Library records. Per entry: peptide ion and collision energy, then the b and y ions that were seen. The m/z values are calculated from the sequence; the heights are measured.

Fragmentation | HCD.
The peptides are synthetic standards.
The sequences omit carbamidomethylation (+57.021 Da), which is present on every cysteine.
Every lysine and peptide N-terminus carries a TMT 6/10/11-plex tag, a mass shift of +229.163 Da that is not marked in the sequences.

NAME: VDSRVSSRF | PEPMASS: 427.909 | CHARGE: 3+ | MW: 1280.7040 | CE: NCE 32
m/z, Height, assignment
166.0863, 20, y1
329.2386, 50, b1
344.2030, 40, b4^2
409.2194, 20, y3
419.7301, 999, y7^2
444.2656, 759, b2
477.2436, 10, y8^2
480.7692, 20, b7^2
496.2514, 110, y4
531.2976, 20, b3
595.3198, 100, y5

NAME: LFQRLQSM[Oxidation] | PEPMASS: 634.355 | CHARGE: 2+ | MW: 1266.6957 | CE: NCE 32
m/z, Height, assignment
166.0532, 250, y1
253.0853, 366, y2
381.1439, 50, y3
387.7448, 50, b4^2
444.2869, 283, b5^2
508.3161, 999, b6^2
551.8322, 566, b7^2
650.3290, 250, y5
774.4824, 233, b4
887.5665, 466, b5
1015.6250, 466, b6
1102.6571, 133, b7

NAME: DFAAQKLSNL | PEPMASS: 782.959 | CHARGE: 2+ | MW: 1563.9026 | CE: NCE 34
m/z, Height, assignment
246.1448, 30, y2
345.1971, 999, b1
446.2609, 10, y4
492.2656, 380, b2
560.3318, 919, b6^2
563.3027, 420, b3
616.8738, 799, b7^2
634.3398, 290, b4
660.3898, 509, b8^2
717.4113, 679, b9^2
762.3984, 250, b5
803.5188, 200, y5
931.5774, 120, y6
1002.6145, 170, y7
1073.6516, 130, y8
1119.6562, 20, b6
1220.7201, 150, y9
1232.7404, 10, b7
1319.7723, 10, b8

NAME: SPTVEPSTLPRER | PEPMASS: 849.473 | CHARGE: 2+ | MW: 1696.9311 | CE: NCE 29
m/z, Height, assignment
175.1190, 336, y1
304.1616, 56, y2
317.2022, 934, b1
414.2550, 9, b2
478.2696, 84, y8^2
515.3027, 177, b3
557.3154, 121, y4
592.3251, 19, y10^2
614.3711, 233, b4
642.8489, 9, y11^2
670.3995, 56, y5
691.3754, 336, y12^2
697.8957, 140, b11^2
743.4137, 728, b5
762.4170, 420, b12^2
840.4664, 999, b6
858.4792, 28, y7
927.4985, 47, b7
955.5320, 644, y8
1028.5461, 84, b8
1084.5746, 121, y9
1141.6302, 149, b9
1183.6429, 56, y10
1284.6907, 19, y11
1381.7434, 308, y12
1394.7841, 28, b11
1523.8267, 205, b12

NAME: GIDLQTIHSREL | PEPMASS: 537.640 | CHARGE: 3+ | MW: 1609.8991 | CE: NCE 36
m/z, Height, assignment
132.1019, 20, y1
287.1917, 20, b1
321.1719, 270, y5^2
377.7140, 40, y6^2
400.2757, 100, b2
417.2456, 30, y3
428.2378, 30, y7^2
492.2671, 10, y8^2
504.2776, 330, y4
515.3027, 999, b3
548.8091, 30, y9^2
628.3867, 390, b4
641.3365, 729, y5
675.8882, 20, b10^2
754.4206, 190, y6
756.4453, 250, b5
855.4683, 250, y7
857.4930, 160, b6
970.5771, 40, b7
983.5269, 30, y8

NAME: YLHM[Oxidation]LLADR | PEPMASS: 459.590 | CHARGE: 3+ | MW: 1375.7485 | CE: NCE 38
m/z, Height, assignment
175.1190, 430, y1
290.1459, 40, y2
322.1919, 669, b3^2
361.1830, 220, y3
393.2336, 500, b1
395.7096, 190, b4^2
452.2516, 20, b5^2
474.2671, 400, y4
506.3176, 999, b2
587.3511, 320, y5
643.3765, 170, b3
734.3865, 20, y6

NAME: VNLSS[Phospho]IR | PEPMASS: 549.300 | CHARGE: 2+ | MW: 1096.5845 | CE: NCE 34
m/z, Height, assignment
175.1190, 999, y1
288.2030, 599, y2
329.2386, 220, b1
443.2816, 230, b2
556.3656, 380, b3
643.3976, 80, b4